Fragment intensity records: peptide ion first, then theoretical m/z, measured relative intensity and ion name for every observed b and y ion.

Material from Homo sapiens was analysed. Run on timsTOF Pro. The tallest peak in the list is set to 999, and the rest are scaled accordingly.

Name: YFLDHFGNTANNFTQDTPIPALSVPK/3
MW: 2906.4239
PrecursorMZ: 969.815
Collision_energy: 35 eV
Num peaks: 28
343.234 216 y3+
412.192 666 b6++
430.266 432 y4+
461.292 972 y9++
511.816 846 y10++
543.350 90 y5+
583.767 999 b10++
640.788 603 b11++
676.309 198 b5+
683.882 459 y13++
711.440 423 y7+
771.344 567 b13++
821.868 810 b14++
823.377 495 b6+
921.577 576 y9+
943.411 522 b16++
993.935 441 b17++
994.442 630 b8+
1014.523 540 y19++
1022.624 207 y10+
1042.461 432 b18++
1095.489 189 b9+
1099.003 396 b19++
1116.568 414 y21++
1239.590 378 b22++
1265.710 180 y12+
1366.758 297 y13+
1513.826 189 y14+

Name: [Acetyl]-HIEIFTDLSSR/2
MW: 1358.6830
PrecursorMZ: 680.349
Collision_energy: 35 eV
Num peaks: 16
262.151 285 y2+
293.161 476 b2+
349.183 470 y3+
422.203 375 b3+
462.267 999 y4+
535.287 327 b4+
577.294 642 y5+
678.342 327 y6+
682.356 315 b5+
783.404 161 b6+
825.410 696 y7+
898.430 357 b7+
938.494 428 y8+
1011.515 399 b8+
1067.537 934 y9+
1180.621 482 y10+

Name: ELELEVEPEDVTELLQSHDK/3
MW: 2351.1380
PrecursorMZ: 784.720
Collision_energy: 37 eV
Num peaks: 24
243.134 315 b2+
372.177 999 b3+
485.254 196 y8++
485.261 192 b4+
486.231 283 y4+
614.289 342 y5+
614.303 196 b5+
642.825 283 y11++
713.372 474 b6+
727.373 173 y6+
755.873 484 y13++
820.394 292 y14++
840.457 246 y7+
842.414 46 b7+
869.928 59 y15++
934.450 292 y16++
969.500 210 y8+
990.992 278 y17++
1055.513 205 y18++
1070.548 251 y9+
1282.605 182 b11+
1284.643 219 y11+
1510.738 178 y13+
1639.781 132 y14+

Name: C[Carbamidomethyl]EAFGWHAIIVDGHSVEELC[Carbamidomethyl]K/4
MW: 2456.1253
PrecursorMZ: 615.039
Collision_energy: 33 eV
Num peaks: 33
290.081 680 b2+
307.143 441 y2+
361.118 749 b3+
420.228 542 y3+
444.677 260 b7++
480.195 53 b8++
501.240 531 y8++
508.186 244 b4+
529.750 638 y9++
536.737 409 b9++
549.270 303 y4+
565.208 255 b5+
587.264 452 y10++
593.279 361 b10++
636.798 340 y11++
678.313 611 y5+
693.340 999 y12++
700.327 383 b12++
749.882 558 y13++
751.287 516 b6+
777.381 659 y6+
785.401 58 y14++
797.367 138 b14++
853.930 202 y15++
864.413 404 y7+
888.346 282 b7+
954.939 298 b17++
959.383 218 b8+
1001.472 112 y8+
1058.494 186 y9+
1173.521 133 y10+
1272.589 213 y11+
1385.673 112 y12+

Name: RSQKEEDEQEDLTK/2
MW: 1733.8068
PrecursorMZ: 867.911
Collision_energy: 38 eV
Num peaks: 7
248.160 987 y2+
476.271 999 y4+
629.337 749 b5+
862.415 571 y7+
1130.507 119 b9+
1259.550 392 b10+
1374.577 642 b11+

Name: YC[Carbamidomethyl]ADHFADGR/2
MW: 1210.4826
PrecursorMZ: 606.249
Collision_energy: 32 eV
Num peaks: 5
324.101 689 b2+
395.138 167 b3+
565.273 219 y5+
888.396 999 y8+
1048.427 97 y9+

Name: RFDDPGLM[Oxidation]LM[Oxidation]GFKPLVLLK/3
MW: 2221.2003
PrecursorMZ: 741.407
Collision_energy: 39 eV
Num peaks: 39
260.197 176 y2+
304.177 141 b2+
316.145 94 b5++
373.281 223 y3+
401.198 100 b7++
405.794 41 y7++
419.204 256 b3+
472.349 201 y4+
474.716 176 b8++
479.328 88 y8++
531.258 82 b9++
534.231 999 b4+
581.357 158 y10++
585.433 110 y5+
604.776 205 b10++
631.283 98 b5+
633.286 205 b11++
637.899 129 y11++
682.486 385 y6+
688.305 500 b6+
706.820 98 b12++
711.417 133 y12++
801.389 414 b7+
810.581 199 y7+
819.394 20 b14++
844.996 110 y15++
875.936 133 b15++
902.509 207 y16++
925.471 239 b16++
948.424 184 b8+
957.650 268 y8+
982.013 131 b17++
1014.671 156 y9+
1033.557 55 y18++
1038.555 82 b18++
1061.508 76 b9+
1161.706 90 y10+
1208.544 39 b10+
1265.565 20 b11+

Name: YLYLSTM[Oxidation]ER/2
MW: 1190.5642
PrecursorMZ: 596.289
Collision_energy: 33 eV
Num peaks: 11
277.155 480 b2+
304.162 322 y2+
440.218 293 b3+
451.197 147 y3+
552.245 130 y4+
553.302 141 b4+
639.277 999 y5+
741.382 147 b6+
752.361 942 y6+
915.424 672 y7+
1028.508 141 y8+

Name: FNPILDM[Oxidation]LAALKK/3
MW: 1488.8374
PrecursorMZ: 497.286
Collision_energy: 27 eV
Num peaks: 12
262.119 226 b2+
275.208 94 y2+
459.329 396 y4+
509.802 999 y9++
530.366 122 y5+
614.870 698 y11++
643.450 104 y6+
790.486 217 y7+
847.402 132 b7+
905.512 481 y8+
1018.597 396 y9+
1131.681 236 y10+

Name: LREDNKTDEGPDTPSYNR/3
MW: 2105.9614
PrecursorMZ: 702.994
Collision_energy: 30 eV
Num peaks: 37
270.192 374 b2+
318.659 285 y5++
369.182 374 y6++
378.704 217 b6++
399.235 145 b3+
429.227 298 b7++
452.225 366 y3+
475.222 370 y8++
486.741 608 b8++
503.733 587 y9++
514.262 344 b4+
539.257 255 y4+
551.262 446 b9++
568.254 217 y10++
579.773 986 b10++
628.299 259 b11++
628.305 259 b5+
636.310 999 y5+
676.292 119 y12++
685.813 693 b12++
736.337 255 b13++
737.358 565 y6+
740.339 238 y13++
756.400 47 b6+
797.361 238 y14++
828.379 285 b15++
852.385 582 y7+
857.448 98 b7+
949.437 179 y8+
972.474 94 b8+
997.446 179 y17++
1006.459 298 y9+
1101.517 213 b9+
1135.501 51 y10+
1158.539 238 b10+
1250.528 191 y11+
1370.618 128 b12+

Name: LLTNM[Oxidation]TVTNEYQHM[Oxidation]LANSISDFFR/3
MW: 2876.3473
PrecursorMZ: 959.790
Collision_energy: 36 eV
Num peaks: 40
227.175 441 b2+
328.223 792 b3+
442.266 711 b4+
469.256 675 y3+
493.241 513 y8++
584.283 342 y4+
585.301 243 y10++
589.301 675 b5+
658.819 648 y11++
671.315 675 y5+
690.349 414 b6+
727.348 594 y12++
781.369 369 b13++
784.399 360 y6+
789.417 99 b7+
791.378 306 y13++
854.887 396 b14++
871.431 450 y7+
872.909 594 y14++
890.465 216 b8+
911.429 270 b15++
985.474 747 y8+
994.452 450 y16++
1003.969 666 b17++
1004.508 252 b9+
1044.976 639 y17++
1047.485 801 b18++
1056.511 531 y9+
1094.510 999 y18++
1104.027 261 b19++
1133.551 459 b10+
1145.034 756 y19++
1147.543 486 b20++
1169.595 90 y10+
1205.057 513 b21++
1218.552 459 y20++
1275.573 495 y21++
1278.591 369 b22++
1326.097 126 y22++
1382.639 99 y23++

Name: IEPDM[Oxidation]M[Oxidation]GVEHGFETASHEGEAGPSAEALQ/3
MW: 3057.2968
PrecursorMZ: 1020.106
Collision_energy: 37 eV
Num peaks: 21
243.134 693 b2+
260.160 816 y2+
331.198 764 y3+
460.240 968 y4+
531.277 285 y5+
648.297 418 y13++
688.286 836 b12++
715.362 999 y7+
772.384 336 y8+
843.421 224 y9+
1012.951 714 y20++
1015.417 724 b18++
1043.928 214 b19++
1172.478 622 b22++
1264.521 560 b24++
1300.039 469 b25++
1302.552 754 y25++
1364.561 347 b26++
1400.079 540 b27++
1408.592 469 y27++
1456.621 214 b28++

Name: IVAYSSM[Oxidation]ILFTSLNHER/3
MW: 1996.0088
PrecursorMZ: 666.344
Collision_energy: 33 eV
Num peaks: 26
213.160 726 b2+
284.197 227 b3+
304.162 509 y2+
428.717 236 y7++
441.220 818 y3+
447.260 291 b4+
502.251 381 y8++
534.292 272 b5+
555.263 409 y4+
558.793 281 y9++
668.347 518 y5+
688.853 545 y11++
732.369 672 y12++
755.379 645 y6+
768.360 390 b7+
775.885 672 y13++
856.427 790 y7+
857.417 999 y14++
881.444 345 b8+
892.935 863 y15++
942.470 636 y16++
994.528 463 b9+
1003.496 981 y8+
1116.580 390 y9+
1229.664 218 y10+
1376.699 645 y11+